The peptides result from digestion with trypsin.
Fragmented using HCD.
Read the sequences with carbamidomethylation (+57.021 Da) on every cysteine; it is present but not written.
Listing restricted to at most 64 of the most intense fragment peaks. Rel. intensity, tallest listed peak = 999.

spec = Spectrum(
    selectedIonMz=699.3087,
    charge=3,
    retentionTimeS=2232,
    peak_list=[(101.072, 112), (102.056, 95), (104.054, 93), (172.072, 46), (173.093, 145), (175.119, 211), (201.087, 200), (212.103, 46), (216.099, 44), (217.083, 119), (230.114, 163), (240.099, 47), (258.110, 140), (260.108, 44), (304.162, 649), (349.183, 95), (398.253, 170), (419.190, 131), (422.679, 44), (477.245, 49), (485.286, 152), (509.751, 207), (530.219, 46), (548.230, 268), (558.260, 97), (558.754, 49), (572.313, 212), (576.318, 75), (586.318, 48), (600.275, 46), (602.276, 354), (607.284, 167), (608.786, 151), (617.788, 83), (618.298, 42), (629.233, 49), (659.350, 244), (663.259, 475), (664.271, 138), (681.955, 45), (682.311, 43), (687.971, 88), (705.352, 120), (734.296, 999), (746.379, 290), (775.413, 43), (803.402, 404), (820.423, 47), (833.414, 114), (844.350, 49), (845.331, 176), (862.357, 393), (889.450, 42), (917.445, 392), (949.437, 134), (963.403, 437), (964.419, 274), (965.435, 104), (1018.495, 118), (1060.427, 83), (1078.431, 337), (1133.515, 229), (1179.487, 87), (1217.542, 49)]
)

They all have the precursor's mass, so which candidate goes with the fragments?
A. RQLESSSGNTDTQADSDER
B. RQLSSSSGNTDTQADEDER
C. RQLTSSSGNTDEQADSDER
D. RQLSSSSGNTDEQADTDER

The answer is B. Counting the matched b and y ions gives 4 for A, 21 for B, 4 for C and 16 for D.

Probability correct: 0.99
Peak identities:
- 175.119: y1 +R
- 304.162: y2 +E
- 419.190: y3 +D
- 548.230: y4 +E
- 663.259: y5 +D
- 734.296: y6 +A
- 862.357: y7 +Q
- 963.403: y8 +T
- 1078.431: y9 +D
- 1179.487: y10 +T
- 398.253: b3 +RQL
- 485.286: b4 +S
- 572.313: b5 +S
- 659.350: b6 +S
- 746.379: b7 +S
- 803.402: b8 +G
- 917.445: b9 +N
- 1018.495: b10 +T
- 509.751: b10++
- 1133.515: b11 +D
- 617.788: b12++ +T
- 530.219: y4-H2O
- 844.350: y7-H2O
- 845.331: y7-NH3
- 422.679: y7-H2O++
- 1060.427: y9-H2O
- 558.260: b11-H2O++
- 558.754: b11-NH3++
- 1217.542: b12-NH3
- 608.786: b12-H2O++
- 889.450: a9
- 172.072: int. GN
- 212.103: int. TQ-H2O
- 216.099: int. NT
- 217.083: int. TD
- 230.114: int. TQ
- 101.072: immonium Q
- 102.056: immonium E